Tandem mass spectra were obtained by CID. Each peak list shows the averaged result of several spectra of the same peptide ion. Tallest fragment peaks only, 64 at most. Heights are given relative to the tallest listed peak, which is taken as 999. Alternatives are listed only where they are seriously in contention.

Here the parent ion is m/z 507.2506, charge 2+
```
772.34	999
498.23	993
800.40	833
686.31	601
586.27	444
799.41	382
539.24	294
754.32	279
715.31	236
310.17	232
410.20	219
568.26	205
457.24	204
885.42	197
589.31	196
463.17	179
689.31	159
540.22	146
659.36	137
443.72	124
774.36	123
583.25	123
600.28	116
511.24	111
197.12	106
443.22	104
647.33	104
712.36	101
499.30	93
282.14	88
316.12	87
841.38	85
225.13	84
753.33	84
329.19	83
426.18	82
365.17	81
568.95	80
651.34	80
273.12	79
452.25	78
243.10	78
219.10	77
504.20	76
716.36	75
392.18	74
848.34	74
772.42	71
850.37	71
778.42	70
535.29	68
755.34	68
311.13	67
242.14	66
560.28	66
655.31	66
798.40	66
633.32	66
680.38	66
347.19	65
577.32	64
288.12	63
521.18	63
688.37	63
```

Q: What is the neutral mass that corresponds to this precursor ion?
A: Mass (neutral) 1012.487 Da, computed as (m/z − 1.00728) × 2.

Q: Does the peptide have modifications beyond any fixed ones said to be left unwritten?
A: Modifications to report: none.

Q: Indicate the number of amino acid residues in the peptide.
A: 8 residues in total.

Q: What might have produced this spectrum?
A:
* QLGEEFYK 99%

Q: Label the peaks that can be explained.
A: 242.14: b2 | 282.14: b3-NH3 | 310.17: y2 | 311.13: int FY | 410.20: b4-H2O | 443.22: y7²⁺ | 457.24: y3 | 463.17: int GEEF | 498.23: prec-H2O²⁺ | 539.24: b5-H2O | 540.22: b5-NH3 | 568.26: y4-H2O | 586.27: y4 | 686.31: b6-H2O | 715.31: y5 | 754.32: y6-H2O | 755.34: y6-H2O isotope | 772.34: y6 | 850.37: b7-NH3 | 885.42: y7

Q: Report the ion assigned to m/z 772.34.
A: The peak at m/z 772.34 is y6: the last 6 residues (GEEFYK), charge 1+.

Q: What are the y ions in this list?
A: y2, y3, y4, y5, y6 and y7.

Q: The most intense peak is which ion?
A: The peak at m/z 772.34 is assigned to y6, which represents the last 6 residues (GEEFYK), charge 1+.

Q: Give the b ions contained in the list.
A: b2.